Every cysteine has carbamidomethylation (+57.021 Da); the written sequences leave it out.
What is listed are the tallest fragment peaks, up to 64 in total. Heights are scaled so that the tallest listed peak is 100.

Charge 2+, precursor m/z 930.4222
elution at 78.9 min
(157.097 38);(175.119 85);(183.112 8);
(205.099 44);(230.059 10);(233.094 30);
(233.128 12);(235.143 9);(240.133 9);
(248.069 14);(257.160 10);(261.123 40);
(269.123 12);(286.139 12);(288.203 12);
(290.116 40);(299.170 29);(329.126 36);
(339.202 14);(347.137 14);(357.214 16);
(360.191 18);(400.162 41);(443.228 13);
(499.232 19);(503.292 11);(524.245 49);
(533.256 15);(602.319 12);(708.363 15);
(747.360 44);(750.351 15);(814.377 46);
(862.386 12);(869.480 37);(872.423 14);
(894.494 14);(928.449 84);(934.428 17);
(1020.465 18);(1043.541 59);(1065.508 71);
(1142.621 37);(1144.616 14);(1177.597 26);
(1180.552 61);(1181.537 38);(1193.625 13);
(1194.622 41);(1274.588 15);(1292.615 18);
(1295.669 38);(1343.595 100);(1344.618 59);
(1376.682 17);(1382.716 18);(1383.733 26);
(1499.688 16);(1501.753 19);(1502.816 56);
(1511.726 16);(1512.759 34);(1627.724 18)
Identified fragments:
y1 +R 175.119
y4 +GYE 524.245
y6 +AL 708.363
y8 +GY 928.449
y9 +H 1065.508
y9++ 533.256
y11 +YD 1343.595
y13 +GV 1499.688
y13++ 750.351
y15++ +GA 814.377
b2 +TM 233.094
b3 +G 290.116
b5-H2O 400.162
b6-H2O 499.232
a2 205.099
int(GV) 157.097
Candidate: TMGAGVYDHGYALGYER, confident
PTMs: none | Chemical formula: C82H118N22O26S | Theoretical neutral mass: 1858.8308 Da | Matched intensity: 39% | Backbone bonds with an ion: 9 of 16 | From protein: Sarcosine oxidase, alpha subunit family (SPO2345, Q5LQY7) | Protein's organism: Ruegeria pomeroyi | Measured neutral mass: 1858.830 Da

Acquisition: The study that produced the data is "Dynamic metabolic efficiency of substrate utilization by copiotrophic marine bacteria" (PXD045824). The study covers Alteromonas macleodii and Ruegeria pomeroyi DSS-3. Sample conditions: strain: DSS-3; material: cells; medium: acetate. Protein digestion was performed with trypsin. Spectra were acquired on Orbitrap Fusion.